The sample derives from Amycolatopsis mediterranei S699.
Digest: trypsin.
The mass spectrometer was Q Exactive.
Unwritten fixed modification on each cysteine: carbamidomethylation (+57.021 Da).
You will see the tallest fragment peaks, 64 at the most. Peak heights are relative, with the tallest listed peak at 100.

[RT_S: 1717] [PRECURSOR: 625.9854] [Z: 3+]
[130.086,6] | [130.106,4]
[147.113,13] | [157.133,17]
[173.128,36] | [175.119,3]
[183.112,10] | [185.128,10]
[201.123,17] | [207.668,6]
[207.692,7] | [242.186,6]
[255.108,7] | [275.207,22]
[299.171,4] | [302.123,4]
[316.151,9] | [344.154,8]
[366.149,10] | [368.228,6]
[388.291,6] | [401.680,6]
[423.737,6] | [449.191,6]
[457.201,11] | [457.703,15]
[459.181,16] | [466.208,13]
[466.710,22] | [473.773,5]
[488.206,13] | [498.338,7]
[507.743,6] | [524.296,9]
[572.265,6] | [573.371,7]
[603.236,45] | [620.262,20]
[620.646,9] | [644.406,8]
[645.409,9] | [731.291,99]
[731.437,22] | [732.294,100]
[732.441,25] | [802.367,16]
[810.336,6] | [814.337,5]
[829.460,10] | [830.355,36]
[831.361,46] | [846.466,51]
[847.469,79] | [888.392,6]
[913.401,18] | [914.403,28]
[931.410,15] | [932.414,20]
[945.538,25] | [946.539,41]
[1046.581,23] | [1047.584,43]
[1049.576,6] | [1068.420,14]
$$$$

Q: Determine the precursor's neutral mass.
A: A neutral mass of 1874.934 Da follows from (m/z − 1.00728) × 3.

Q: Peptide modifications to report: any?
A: No, nothing to report.

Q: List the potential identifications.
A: DRTDDQVTVDSANAIKK
Probability correct: 0.99
Alternatives: none

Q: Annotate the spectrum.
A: 731.291 is b6 | 846.466 is y8 | 603.236 is b5 | 830.355 is b7 | 173.128 is int. VT-CO | 945.538 is y9 | 1046.581 is y10 | 731.437 is y7 | 275.207 is y2 | 913.401 is b8-H2O | 157.133 is int. AI-CO | 201.123 is int. VT | 802.367 is a7 | 931.410 is b8 | 147.113 is y1 | 466.208 is b8^2 | 488.206 is b4 | 457.201 is b8-H2O^2 | 366.149 is b6^2 | 183.112 is int. VT-H2O | 185.128 is int. AI | 316.151 is int. TVD | 344.154 is int. SANA | 644.406 is y6 | 573.371 is y5 | 255.108 is b2-NH3 | 423.737 is y8^2 | 130.086 is y1-NH3 | 242.186 is int. IK | 388.291 is y3 | 299.171 is int. NAI | 302.123 is b5^2